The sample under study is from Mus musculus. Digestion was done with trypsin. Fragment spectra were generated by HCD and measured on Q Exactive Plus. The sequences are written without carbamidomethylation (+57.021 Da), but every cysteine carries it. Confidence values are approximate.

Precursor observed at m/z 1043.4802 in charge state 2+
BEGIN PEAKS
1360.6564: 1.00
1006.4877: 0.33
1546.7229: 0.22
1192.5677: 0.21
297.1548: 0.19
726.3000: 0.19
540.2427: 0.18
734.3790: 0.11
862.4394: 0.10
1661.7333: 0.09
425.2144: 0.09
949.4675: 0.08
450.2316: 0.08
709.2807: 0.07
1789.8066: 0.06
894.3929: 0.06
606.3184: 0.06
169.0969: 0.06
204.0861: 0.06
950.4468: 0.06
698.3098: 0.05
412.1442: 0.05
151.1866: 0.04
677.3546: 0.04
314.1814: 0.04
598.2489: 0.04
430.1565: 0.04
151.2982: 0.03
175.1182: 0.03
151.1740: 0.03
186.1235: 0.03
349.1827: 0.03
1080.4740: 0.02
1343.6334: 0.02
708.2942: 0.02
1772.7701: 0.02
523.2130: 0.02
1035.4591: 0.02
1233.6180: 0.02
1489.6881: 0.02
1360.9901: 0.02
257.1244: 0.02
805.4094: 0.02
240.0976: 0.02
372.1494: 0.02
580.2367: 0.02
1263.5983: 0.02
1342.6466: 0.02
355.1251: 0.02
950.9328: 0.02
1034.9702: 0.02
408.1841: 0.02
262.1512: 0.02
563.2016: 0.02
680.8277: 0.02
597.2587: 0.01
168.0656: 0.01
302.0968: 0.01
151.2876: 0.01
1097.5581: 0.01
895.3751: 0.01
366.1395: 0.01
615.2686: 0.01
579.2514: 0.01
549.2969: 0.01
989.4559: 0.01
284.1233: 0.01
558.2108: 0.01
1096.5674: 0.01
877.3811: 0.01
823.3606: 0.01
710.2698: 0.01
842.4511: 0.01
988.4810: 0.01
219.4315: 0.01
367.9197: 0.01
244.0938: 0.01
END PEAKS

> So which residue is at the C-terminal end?
It is arginine (R).

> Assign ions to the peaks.
175.1182 → y1
262.1512 → y2
349.1827 → y3
450.2316 → y4
549.2969 → y5
606.3184 → y6
677.3546 → y7
734.3790 → y8
805.4094 → y9
862.4394 → y10
949.4675 → y11
1006.4877 → y12
1192.5677 → y13
1263.5983 → y14
1360.6564 → y15
680.8277 → y15²⁺
1489.6881 → y16
1546.7229 → y17
1661.7333 → y18
1789.8066 → y19
169.0969 → b2
297.1548 → b3
425.2144 → b4
540.2427 → b5
597.2587 → b6
726.3000 → b7
823.3606 → b8
894.3929 → b9
1080.4740 → b10
988.4810 → y12-H2O
989.4559 → y12-NH3
1342.6466 → y15-H2O
1343.6334 → y15-NH3
1772.7701 → y19-NH3
950.9328 → y20-NH3²⁺
408.1841 → b4-NH3
523.2130 → b5-NH3
579.2514 → b6-H2O
580.2367 → b6-NH3
708.2942 → b7-H2O
709.2807 → b7-NH3
698.3098 → a7
1034.9702 → precursor-NH3²⁺
244.0938 → int QD
257.1244 → int QQ
284.1233 → int GEP
302.0968 → int DGE
372.1494 → int QQD
430.1565 → int QDGE

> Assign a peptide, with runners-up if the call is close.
{"PAQQDGEPAWGSGAGAGVTSSR": "99%"}

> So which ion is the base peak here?
m/z 1360.6564 is due to y15, that is, the last 15 residues (PAWGSGAGAGVTSSR), charge 1+.

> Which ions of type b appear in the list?
b2, b3, b4, b5, b6, b7, b8, b9 and b10.

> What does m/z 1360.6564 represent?
Peak at m/z 1360.6564, assigned y15: the last 15 residues (PAWGSGAGAGVTSSR), charge 1+.

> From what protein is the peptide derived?
Reticulon-1 (Rtn1, Q8K0T0), residues 40 to 61.